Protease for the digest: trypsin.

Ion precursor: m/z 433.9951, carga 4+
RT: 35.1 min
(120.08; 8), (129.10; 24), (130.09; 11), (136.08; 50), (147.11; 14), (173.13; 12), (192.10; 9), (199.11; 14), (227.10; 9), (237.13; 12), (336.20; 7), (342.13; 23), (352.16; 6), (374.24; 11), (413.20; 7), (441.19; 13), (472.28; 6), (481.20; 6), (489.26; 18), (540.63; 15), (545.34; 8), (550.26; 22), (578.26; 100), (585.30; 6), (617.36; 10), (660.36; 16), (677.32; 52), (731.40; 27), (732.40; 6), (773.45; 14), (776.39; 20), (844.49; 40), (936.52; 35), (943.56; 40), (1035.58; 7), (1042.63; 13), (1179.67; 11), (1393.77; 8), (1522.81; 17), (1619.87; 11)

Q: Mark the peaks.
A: 147.11 y1, 374.24 y3, 489.26 y4, 617.36 y5, 731.40 y6, 844.49 y7, 943.56 y8, 472.28 y8^2, 1042.63 y9, 1179.67 y10, 1393.77 y12, 1522.81 y13, 1619.87 y14, 540.63 y14^3, 129.10 y1-H2O, 130.09 y1-NH3, 336.20 int(VHV), 342.13 int(PED), 352.16 int(DVH), 441.19 int(PEDV), 481.20 int(EDVH), 578.26 int(PEDVH), 677.32 int(PEDVHV)

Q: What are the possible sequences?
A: IPEDVHVVINKDNLK [0.99]

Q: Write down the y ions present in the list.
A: y1, y3, y4, y5, y6, y7, y8, y9, y10, y12, y13 and y14.

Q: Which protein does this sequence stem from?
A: Lon protease homolog, mitochondrial (PIM1, A0A8S9A5D7), residues 860 to 874.

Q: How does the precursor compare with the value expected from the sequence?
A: The calculated value is m/z 433.9953, and the resulting error is -0.4 ppm.